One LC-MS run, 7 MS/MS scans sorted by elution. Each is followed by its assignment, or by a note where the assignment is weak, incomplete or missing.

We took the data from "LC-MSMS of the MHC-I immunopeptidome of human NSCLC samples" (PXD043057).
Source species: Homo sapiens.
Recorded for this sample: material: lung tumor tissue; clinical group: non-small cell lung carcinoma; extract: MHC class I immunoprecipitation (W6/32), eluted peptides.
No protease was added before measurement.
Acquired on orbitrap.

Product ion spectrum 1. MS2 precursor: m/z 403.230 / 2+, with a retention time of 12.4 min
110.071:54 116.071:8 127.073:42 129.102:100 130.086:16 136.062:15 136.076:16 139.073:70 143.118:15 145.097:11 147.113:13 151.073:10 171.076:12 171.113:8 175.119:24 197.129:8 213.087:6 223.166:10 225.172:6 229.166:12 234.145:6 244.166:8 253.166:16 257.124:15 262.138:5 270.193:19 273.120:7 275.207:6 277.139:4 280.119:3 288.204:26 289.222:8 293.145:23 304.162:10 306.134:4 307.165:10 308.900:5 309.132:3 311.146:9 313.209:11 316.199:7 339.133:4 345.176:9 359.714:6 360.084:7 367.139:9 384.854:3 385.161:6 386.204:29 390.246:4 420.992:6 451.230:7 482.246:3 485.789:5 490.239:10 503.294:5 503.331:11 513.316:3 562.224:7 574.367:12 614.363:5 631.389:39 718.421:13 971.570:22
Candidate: SSGALRSK
P(correct): 90%
Other possibilities: n/a
PTMs: none | Share of listed intensity explained: 26%
Assigned peaks:
110.071 54 ?
116.071 8 ?
127.073 42 ?
129.102 100 y(1)-H2O
130.086 16 y(1)-NH3
136.062 15 ?
136.076 16 ?
139.073 70 ?
143.118 15 ?
145.097 11 ?
147.113 13 y(1)
151.073 10 ?
171.076 12 ?
171.113 8 ?
175.119 24 ?
197.129 8 ?
213.087 6 ?
223.166 10 ?
225.172 6 ?
229.166 12 ?
234.145 6 y(2)
244.166 8 ?
253.166 16 ?
257.124 15 ?
262.138 5 ?
270.193 19 ?
273.120 7 ?
275.207 6 ?
277.139 4 ?
280.119 3 ?
288.204 26 ?
289.222 8 ?
293.145 23 ?
304.162 10 ?
306.134 4 ?
307.165 10 ?
308.900 5 ?
309.132 3 ?
311.146 9 ?
313.209 11 ?
316.199 7 y(6)++
339.133 4 ?
345.176 9 ?
359.714 6 y(7)++
360.084 7 ?
367.139 9 ?
384.854 3 ?
385.161 6 ?
386.204 29 ?
390.246 4 y(3)
420.992 6 ?
451.230 7 ?
482.246 3 ?
485.789 5 ?
490.239 10 ?
503.294 5 ?
503.331 11 y(4)
513.316 3 ?
562.224 7 ?
574.367 12 y(5)
614.363 5 y(6)-NH3
631.389 39 y(6)
718.421 13 y(7)
971.570 22 ?

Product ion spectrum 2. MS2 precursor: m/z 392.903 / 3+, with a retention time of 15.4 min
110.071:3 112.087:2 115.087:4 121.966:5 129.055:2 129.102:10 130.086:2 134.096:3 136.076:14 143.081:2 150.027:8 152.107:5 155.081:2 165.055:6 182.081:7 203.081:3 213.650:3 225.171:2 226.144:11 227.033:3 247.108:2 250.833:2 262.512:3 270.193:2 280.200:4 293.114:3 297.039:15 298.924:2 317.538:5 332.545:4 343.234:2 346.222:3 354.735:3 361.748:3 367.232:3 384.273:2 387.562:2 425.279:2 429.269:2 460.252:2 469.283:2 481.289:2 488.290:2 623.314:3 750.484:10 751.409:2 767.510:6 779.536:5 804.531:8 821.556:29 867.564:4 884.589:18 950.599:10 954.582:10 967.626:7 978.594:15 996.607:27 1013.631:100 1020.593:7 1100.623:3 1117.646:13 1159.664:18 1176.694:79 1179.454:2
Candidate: RIRKGRVEY
P(correct): 90%
Other possibilities: n/a
PTMs: none | Share of listed intensity explained: 29%
Assigned peaks:
110.071 3 ?
112.087 2 R-NH3 immonium
115.087 4 ?
121.966 5 ?
129.055 2 ?
129.102 10 ?
130.086 2 ?
134.096 3 ?
136.076 14 Y immonium
143.081 2 ?
150.027 8 ?
152.107 5 ?
155.081 2 ?
165.055 6 ?
182.081 7 y(1)
203.081 3 ?
213.650 3 b(3)++
225.171 2 ?
226.144 11 ?
227.033 3 ?
247.108 2 ?
250.833 2 ?
262.512 3 ?
270.193 2 b(2)
280.200 4 ?
293.114 3 y(2)-H2O
297.039 15 ?
298.924 2 ?
317.538 5 ?
332.545 4 ?
343.234 2 ?
346.222 3 ?
354.735 3 ?
361.748 3 ?
367.232 3 ?
384.273 2 ?
387.562 2 ?
425.279 2 b(7)-NH3++
429.269 2 ?
460.252 2 ?
469.283 2 ?
481.289 2 ?
488.290 2 ?
623.314 3 y(5)
750.484 10 b(6)-NH3
751.409 2 y(6)
767.510 6 b(6)
779.536 5 ?
804.531 8 ?
821.556 29 ?
867.564 4 ?
884.589 18 ?
950.599 10 ?
954.582 10 ?
967.626 7 ?
978.594 15 b(8)-NH3
996.607 27 ?
1013.631 100 ?
1020.593 7 y(8)
1100.623 3 ?
1117.646 13 ?
1159.664 18 ?
1176.694 79 prec
1179.454 2 ?

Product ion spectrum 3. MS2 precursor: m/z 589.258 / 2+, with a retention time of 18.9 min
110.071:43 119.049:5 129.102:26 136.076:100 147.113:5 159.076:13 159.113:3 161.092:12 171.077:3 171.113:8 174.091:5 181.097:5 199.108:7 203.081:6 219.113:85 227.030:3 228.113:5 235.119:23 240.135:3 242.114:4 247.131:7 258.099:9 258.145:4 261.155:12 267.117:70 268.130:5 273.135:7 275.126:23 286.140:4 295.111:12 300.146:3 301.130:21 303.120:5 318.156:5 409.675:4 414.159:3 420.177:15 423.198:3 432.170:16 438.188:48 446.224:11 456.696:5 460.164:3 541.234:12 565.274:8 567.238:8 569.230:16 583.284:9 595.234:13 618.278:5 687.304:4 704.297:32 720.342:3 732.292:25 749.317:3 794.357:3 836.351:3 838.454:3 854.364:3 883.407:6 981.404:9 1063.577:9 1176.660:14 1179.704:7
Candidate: YMYHHPTSAA
P(correct): 99%
Other possibilities: n/a
PTMs: none | Share of listed intensity explained: 53%
Assigned peaks:
110.071 43 H immonium
119.049 5 ?
129.102 26 ?
136.076 100 Y immonium
147.113 5 ?
159.076 13 ?
159.113 3 ?
161.092 12 y(2)
171.077 3 ?
171.113 8 ?
174.091 5 ?
181.097 5 ?
199.108 7 ?
203.081 6 ?
219.113 85 ?
227.030 3 ?
228.113 5 ?
235.119 23 ?
240.135 3 ?
242.114 4 ?
247.131 7 ?
258.099 9 ?
258.145 4 ?
261.155 12 ?
267.117 70 a(2)
268.130 5 int. PTS-H2O
273.135 7 ?
275.126 23 ?
286.140 4 int. PTS
295.111 12 b(2)
300.146 3 ?
301.130 21 ?
303.120 5 ?
318.156 5 ?
409.675 4 ?
414.159 3 ?
420.177 15 ?
423.198 3 int. HPTS
432.170 16 int. MYH
438.188 48 int. YHH
446.224 11 y(5)
456.696 5 b(7)-H2O++
460.164 3 ?
541.234 12 ?
565.274 8 y(6)-H2O
567.238 8 a(4)
569.230 16 int. MYHH
583.284 9 y(6)
595.234 13 b(4)
618.278 5 ?
687.304 4 ?
704.297 32 a(5)
720.342 3 y(7)
732.292 25 b(5)
749.317 3 ?
794.357 3 ?
836.351 3 ?
838.454 3 ?
854.364 3 ?
883.407 6 y(8)
981.404 9 ?
1063.577 9 ?
1176.660 14 ?
1179.704 7 ?

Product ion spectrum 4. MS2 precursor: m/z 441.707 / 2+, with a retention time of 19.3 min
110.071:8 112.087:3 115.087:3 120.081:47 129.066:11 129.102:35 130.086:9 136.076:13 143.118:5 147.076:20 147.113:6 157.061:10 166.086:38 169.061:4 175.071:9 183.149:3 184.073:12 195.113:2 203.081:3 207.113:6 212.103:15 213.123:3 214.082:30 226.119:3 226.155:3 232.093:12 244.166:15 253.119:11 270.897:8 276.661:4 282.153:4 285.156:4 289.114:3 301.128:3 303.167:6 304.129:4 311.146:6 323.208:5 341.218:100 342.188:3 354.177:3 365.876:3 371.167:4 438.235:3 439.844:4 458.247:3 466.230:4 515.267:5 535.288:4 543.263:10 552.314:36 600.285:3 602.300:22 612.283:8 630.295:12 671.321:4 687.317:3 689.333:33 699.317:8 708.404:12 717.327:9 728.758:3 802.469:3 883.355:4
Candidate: GQRGSGSSF
P(correct): 99%
Other possibilities: n/a
PTMs: none | Share of listed intensity explained: 31%
Assigned peaks:
110.071 8 ?
112.087 3 R-NH3 immonium
115.087 3 ?
120.081 47 F immonium
129.066 11 ?
129.102 35 ?
130.086 9 ?
136.076 13 ?
143.118 5 ?
147.076 20 ?
147.113 6 ?
157.061 10 ?
166.086 38 y(1)
169.061 4 b(2)-NH3
175.071 9 ?
183.149 3 ?
184.073 12 ?
195.113 2 ?
203.081 3 ?
207.113 6 ?
212.103 15 ?
213.123 3 ?
214.082 30 ?
226.119 3 ?
226.155 3 ?
232.093 12 ?
244.166 15 ?
253.119 11 y(2)
270.897 8 ?
276.661 4 ?
282.153 4 ?
285.156 4 ?
289.114 3 int. GSGS
301.128 3 ?
303.167 6 ?
304.129 4 ?
311.146 6 ?
323.208 5 ?
341.218 100 ?
342.188 3 b(3)
354.177 3 ?
365.876 3 ?
371.167 4 ?
438.235 3 ?
439.844 4 ?
458.247 3 ?
466.230 4 ?
515.267 5 a(6)
535.288 4 ?
543.263 10 b(6)
552.314 36 ?
600.285 3 ?
602.300 22 a(7)
612.283 8 b(7)-H2O
630.295 12 b(7)
671.321 4 ?
687.317 3 ?
689.333 33 a(8)
699.317 8 b(8)-H2O
708.404 12 ?
717.327 9 b(8)
728.758 3 ?
802.469 3 ?
883.355 4 ?
Likely also present: SSGVPNPPK/2 at m/z 441.74, with 147.113 y(1); 175.071 b(2); 232.093 b(3); 244.166 y(2); 341.218 y(3); 552.314 y(5); 708.404 y(7)

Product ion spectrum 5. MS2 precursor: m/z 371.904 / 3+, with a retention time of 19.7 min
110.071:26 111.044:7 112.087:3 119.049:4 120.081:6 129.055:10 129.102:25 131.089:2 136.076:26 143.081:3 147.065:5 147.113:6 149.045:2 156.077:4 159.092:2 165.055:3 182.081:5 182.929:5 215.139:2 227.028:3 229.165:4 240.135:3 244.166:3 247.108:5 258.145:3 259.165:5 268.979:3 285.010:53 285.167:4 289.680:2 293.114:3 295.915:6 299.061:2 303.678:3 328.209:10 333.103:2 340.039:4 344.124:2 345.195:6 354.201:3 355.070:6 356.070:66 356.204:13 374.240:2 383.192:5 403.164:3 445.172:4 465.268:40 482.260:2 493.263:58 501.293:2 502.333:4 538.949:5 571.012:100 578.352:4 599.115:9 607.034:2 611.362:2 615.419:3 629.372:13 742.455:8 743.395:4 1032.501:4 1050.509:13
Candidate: KAAEVLKVQK
P(correct): 80%
Other possibilities: KLAEGLKNLK - 10%
Assigned peaks under the best match:
110.071 26 ?
111.044 7 ?
112.087 3 ?
119.049 4 ?
120.081 6 ?
129.055 10 ?
129.102 25 y(1)-H2O
131.089 2 ?
136.076 26 ?
143.081 3 ?
147.065 5 ?
147.113 6 y(1)
149.045 2 ?
156.077 4 ?
159.092 2 ?
165.055 3 ?
182.081 5 ?
182.929 5 ?
215.139 2 ?
227.028 3 ?
229.165 4 ?
240.135 3 ?
244.166 3 ?
247.108 5 ?
258.145 3 y(2)-NH3
259.165 5 ?
268.979 3 ?
285.010 53 ?
285.167 4 ?
289.680 2 ?
293.114 3 ?
295.915 6 ?
299.061 2 ?
303.678 3 ?
328.209 10 ?
333.103 2 ?
340.039 4 ?
344.124 2 ?
345.195 6 ?
354.201 3 ?
355.070 6 ?
356.070 66 ?
356.204 13 ?
374.240 2 y(3)
383.192 5 b(4)-NH3
403.164 3 ?
445.172 4 ?
465.268 40 ?
482.260 2 b(5)-NH3
493.263 58 ?
501.293 2 ?
502.333 4 y(4)
538.949 5 ?
571.012 100 ?
578.352 4 ?
599.115 9 ?
607.034 2 ?
611.362 2 ?
615.419 3 y(5)
629.372 13 ?
742.455 8 ?
743.395 4 ?
1032.501 4 ?
1050.509 13 ?

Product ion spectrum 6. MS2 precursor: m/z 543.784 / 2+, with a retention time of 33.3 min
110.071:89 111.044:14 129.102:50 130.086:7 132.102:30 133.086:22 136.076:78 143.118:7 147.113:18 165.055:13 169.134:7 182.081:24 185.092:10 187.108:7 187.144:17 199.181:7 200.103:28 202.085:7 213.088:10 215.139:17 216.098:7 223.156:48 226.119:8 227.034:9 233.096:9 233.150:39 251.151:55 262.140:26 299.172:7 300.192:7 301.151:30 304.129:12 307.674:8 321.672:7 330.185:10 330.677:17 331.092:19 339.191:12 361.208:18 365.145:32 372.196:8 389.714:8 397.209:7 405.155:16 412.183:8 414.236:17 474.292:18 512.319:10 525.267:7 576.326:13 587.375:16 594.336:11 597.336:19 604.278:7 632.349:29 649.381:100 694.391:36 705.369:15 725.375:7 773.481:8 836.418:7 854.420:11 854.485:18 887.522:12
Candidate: HLKNTMETI
P(correct): 99%
Other possibilities: n/a
PTMs: none | Share of listed intensity explained: 26%
Assigned peaks:
110.071 89 H immonium
111.044 14 ?
129.102 50 ?
130.086 7 ?
132.102 30 y(1)
133.086 22 ?
136.076 78 ?
143.118 7 ?
147.113 18 ?
165.055 13 ?
169.134 7 ?
182.081 24 ?
185.092 10 ?
187.108 7 ?
187.144 17 ?
199.181 7 ?
200.103 28 ?
202.085 7 ?
213.088 10 ?
215.139 17 y(2)-H2O
216.098 7 ?
223.156 48 a(2)
226.119 8 ?
227.034 9 ?
233.096 9 ?
233.150 39 y(2)
251.151 55 b(2)
262.140 26 ?
299.172 7 ?
300.192 7 ?
301.151 30 ?
304.129 12 ?
307.674 8 ?
321.672 7 ?
330.185 10 ?
330.677 17 ?
331.092 19 ?
339.191 12 ?
361.208 18 ?
365.145 32 ?
372.196 8 ?
389.714 8 ?
397.209 7 ?
405.155 16 ?
412.183 8 ?
414.236 17 ?
474.292 18 ?
512.319 10 ?
525.267 7 ?
576.326 13 b(5)-H2O
587.375 16 ?
594.336 11 b(5)
597.336 19 ?
604.278 7 ?
632.349 29 ?
649.381 100 ?
694.391 36 ?
705.369 15 ?
725.375 7 b(6)
773.481 8 ?
836.418 7 y(7)
854.420 11 b(7)
854.485 18 ?
887.522 12 ?

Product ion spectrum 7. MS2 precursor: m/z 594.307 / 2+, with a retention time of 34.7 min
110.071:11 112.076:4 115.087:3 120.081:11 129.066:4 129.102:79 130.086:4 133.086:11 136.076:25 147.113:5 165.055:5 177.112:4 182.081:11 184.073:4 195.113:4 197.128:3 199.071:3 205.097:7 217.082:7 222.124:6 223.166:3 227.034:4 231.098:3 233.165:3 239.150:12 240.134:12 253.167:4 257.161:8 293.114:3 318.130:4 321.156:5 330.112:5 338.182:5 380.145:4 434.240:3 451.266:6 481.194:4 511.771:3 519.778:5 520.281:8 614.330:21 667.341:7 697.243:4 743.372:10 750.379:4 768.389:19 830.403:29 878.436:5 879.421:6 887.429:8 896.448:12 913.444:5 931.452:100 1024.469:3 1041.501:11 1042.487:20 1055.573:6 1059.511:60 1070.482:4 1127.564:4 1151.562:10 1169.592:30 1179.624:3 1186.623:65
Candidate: KQTSEYLRY
P(correct): 99%
Other possibilities: n/a
PTMs: none | Share of listed intensity explained: 48%
Assigned peaks:
110.071 11 ?
112.076 4 ?
115.087 3 ?
120.081 11 ?
129.066 4 ?
129.102 79 ?
130.086 4 ?
133.086 11 ?
136.076 25 Y immonium
147.113 5 ?
165.055 5 ?
177.112 4 ?
182.081 11 y(1)
184.073 4 ?
195.113 4 ?
197.128 3 ?
199.071 3 int. SE-H2O
205.097 7 ?
217.082 7 int. SE
222.124 6 ?
223.166 3 ?
227.034 4 ?
231.098 3 ?
233.165 3 ?
239.150 12 b(2)-H2O
240.134 12 b(2)-NH3
253.167 4 ?
257.161 8 b(2)
293.114 3 int. EY
318.130 4 int. TSE
321.156 5 y(2)-NH3
330.112 5 ?
338.182 5 y(2)
380.145 4 int. SEY
434.240 3 y(3)-NH3
451.266 6 y(3)
481.194 4 int. TSEY
511.771 3 ?
519.778 5 ?
520.281 8 ?
614.330 21 y(4)
667.341 7 ?
697.243 4 ?
743.372 10 y(5)
750.379 4 ?
768.389 19 ?
830.403 29 y(6)
878.436 5 ?
879.421 6 ?
887.429 8 ?
896.448 12 ?
913.444 5 y(7)-H2O
931.452 100 y(7)
1024.469 3 ?
1041.501 11 y(8)-H2O
1042.487 20 y(8)-NH3
1055.573 6 ?
1059.511 60 y(8)
1070.482 4 ?
1127.564 4 ?
1151.562 10 ?
1169.592 30 ?
1179.624 3 ?
1186.623 65 ?